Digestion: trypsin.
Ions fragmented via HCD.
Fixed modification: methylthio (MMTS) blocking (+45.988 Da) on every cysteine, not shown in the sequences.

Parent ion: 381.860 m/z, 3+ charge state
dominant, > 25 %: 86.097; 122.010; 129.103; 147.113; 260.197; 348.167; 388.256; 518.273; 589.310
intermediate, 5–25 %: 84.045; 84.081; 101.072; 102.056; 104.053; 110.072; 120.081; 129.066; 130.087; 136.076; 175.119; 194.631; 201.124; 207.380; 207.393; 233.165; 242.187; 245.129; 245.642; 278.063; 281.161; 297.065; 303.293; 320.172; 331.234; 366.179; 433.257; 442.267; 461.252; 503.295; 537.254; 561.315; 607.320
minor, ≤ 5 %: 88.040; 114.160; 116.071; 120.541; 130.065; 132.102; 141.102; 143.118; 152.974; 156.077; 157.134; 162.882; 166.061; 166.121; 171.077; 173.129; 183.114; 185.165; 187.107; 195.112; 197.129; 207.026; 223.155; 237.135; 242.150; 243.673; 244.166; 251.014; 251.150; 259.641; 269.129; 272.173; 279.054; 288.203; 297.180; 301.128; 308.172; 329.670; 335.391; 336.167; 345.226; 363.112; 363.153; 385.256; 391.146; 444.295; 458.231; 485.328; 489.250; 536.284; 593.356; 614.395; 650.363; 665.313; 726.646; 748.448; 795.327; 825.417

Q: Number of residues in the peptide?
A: Peptide length = 11 residues.

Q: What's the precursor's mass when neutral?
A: Taking the proton mass 1.00728 off the m/z and then multiplying by 3 gives 1142.558 Da.

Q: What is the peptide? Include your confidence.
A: EVHLGACGALK
P(correct): 0.99
Next best: none found

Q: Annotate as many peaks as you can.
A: 518.273: b5-H2O; 86.097: imm(L/I); 388.256: y4; 147.113: y1; 589.310: b6-H2O; 348.167: b3-H2O; 260.197: y2; 129.103: y1-H2O; 537.254: y5; 110.072: imm(H); 130.087: y1-NH3; 461.252: b4-H2O; 84.081: imm(K-NH3); 84.045: imm(E-H2O); 331.234: y3; 278.063: internal GAC; 102.056: a1; 201.124: a2; 101.072: internal GA-CO; 129.066: internal GA; 194.631: y4++; 607.320: b6; 242.187: y2-H2O; 366.179: b3; 251.150: internal HL; 665.313: y7; 166.121: y3++; 308.172: internal HLG; 223.155: internal HL-CO; 458.231: y9++; 259.641: b5-H2O++; 242.150: internal LGA; 207.026: internal CG; 391.146: internal LGAC; 795.327: b8-H2O; 237.135: internal VH; 269.129: y5++; 536.284: b5

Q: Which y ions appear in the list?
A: y1, y2, y3, y4, y5, y7 and y9.

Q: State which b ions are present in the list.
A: b3, b5 and b6.